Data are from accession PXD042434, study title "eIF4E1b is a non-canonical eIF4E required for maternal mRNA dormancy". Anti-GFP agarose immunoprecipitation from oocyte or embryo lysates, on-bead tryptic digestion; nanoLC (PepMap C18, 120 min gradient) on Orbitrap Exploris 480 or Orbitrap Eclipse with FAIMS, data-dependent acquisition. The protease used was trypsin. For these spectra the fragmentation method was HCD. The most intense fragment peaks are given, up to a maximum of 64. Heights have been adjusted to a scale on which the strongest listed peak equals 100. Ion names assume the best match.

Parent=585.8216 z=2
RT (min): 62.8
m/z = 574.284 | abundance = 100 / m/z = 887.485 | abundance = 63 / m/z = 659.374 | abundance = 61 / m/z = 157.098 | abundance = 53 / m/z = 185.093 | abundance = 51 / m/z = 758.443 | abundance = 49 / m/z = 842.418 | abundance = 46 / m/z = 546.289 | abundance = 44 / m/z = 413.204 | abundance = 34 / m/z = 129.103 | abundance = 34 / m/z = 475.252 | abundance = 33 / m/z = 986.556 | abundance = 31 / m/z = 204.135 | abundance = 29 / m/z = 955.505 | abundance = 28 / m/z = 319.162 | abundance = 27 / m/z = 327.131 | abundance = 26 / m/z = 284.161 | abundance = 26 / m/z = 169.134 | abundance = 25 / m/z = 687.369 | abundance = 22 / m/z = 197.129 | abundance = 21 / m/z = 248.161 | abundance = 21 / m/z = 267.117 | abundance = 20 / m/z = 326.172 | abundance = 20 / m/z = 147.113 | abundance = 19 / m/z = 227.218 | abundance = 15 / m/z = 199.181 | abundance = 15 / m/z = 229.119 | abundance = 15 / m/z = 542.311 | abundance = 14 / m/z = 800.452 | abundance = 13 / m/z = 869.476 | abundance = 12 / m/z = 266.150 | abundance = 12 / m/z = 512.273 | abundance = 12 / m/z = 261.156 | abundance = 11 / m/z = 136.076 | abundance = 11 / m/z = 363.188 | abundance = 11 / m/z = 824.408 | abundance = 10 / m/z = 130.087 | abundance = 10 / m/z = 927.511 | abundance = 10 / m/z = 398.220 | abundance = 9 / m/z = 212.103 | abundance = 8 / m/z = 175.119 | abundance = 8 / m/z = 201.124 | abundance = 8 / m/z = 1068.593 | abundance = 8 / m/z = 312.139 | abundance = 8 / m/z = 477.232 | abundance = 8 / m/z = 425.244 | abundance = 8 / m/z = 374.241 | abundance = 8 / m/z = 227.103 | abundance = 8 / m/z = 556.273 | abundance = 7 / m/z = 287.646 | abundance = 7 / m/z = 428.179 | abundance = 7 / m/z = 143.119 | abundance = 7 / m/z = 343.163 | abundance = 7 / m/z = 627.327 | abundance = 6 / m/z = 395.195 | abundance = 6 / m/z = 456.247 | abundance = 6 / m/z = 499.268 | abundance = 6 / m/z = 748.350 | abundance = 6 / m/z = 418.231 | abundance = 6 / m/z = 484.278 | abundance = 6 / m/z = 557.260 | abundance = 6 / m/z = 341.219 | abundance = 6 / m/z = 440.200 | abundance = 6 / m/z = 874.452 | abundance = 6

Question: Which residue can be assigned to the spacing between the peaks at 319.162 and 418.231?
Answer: The step is 99.069; valine (V) has residue mass 99.068 and matches it.

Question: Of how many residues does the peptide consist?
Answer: Peptide length = 12 residues.

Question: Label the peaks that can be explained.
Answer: 147.113 is y1; 204.135 is y2; 319.162 is y3; 418.231 is y4; 475.252 is y5; 546.289 is y6; 659.374 is y7; 758.443 is y8; 887.485 is y9; 986.556 is y10; 542.311 is y11++; 185.093 is b2; 284.161 is b3; 413.204 is b4; 512.273 is b5; 129.103 is y1-H2O; 130.087 is y1-NH3; 869.476 is y9-H2O; 266.150 is b3-H2O; 395.195 is b4-H2O; 157.098 is a2; 484.278 is a5; 169.134 is internal PV-CO; 197.129 is internal PV; 201.124 is internal VE-CO; 229.119 is internal VE; 326.172 is internal PVE; 341.219 is internal VLAG; 343.163 is internal AGVD; 425.244 is internal PVEV

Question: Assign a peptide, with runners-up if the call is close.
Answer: SPVEVLAGVDGK
Conf.: confident
Other candidates: n/a
Looks chimeric with: LFHTQTGGILLPNDTK (3+), giving 248.161 is y2; 363.188 is y3; 398.220 is b3; 477.232 is y4; 499.268 is b4; 574.284 is y5; 627.327 is b5; 687.369 is y6; 800.452 is y7; 842.418 is b8; 955.505 is b9; 1068.593 is b10